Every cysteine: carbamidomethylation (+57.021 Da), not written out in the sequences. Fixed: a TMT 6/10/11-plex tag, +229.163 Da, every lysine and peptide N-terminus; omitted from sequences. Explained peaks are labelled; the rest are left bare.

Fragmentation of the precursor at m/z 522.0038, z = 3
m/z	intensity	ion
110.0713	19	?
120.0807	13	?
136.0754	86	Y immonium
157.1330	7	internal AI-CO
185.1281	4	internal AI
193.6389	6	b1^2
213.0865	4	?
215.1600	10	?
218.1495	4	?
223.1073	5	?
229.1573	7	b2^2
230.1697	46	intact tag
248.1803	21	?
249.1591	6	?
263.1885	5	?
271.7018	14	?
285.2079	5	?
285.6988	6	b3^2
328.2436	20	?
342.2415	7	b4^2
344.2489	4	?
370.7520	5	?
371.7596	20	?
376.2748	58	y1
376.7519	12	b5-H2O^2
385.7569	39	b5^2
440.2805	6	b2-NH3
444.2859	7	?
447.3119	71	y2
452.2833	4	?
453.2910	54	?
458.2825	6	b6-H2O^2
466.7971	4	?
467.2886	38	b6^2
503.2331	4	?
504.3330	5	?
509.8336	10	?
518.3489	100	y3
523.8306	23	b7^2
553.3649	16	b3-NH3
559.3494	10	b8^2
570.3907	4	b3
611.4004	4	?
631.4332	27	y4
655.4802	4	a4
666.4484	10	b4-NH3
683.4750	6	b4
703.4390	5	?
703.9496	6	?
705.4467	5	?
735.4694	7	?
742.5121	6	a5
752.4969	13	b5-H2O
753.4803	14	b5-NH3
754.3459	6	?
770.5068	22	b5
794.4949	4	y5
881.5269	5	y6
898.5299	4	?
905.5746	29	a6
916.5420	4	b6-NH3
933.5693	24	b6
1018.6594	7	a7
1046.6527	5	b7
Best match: RAILSYLAAK, probability 99%
Modified residues: only the fixed ones | Molecular formula: C67[13C]8H128N16[15N]2O17 | Share of listed intensity explained: 72% | Cleavages seen: 9 of 9 | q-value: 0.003 | Protein: Glutathione S-transferase A4 (Gsta4, P24472) | Cleavage: one end was not made by the enzyme | Residues whose order the peaks leave open: none

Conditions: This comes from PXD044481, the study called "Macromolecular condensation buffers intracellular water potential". The sample was taken from Mus musculus. Recorded for this sample: material: primary lung fibroblasts; tmt channels: control, hypoosmotic, hyperosmotic, low temperature, high temperature (duplicates) mixed in one run. Proteins were subjected to digestion with trypsin. Spectra were recorded on Q Exactive using HCD fragmentation.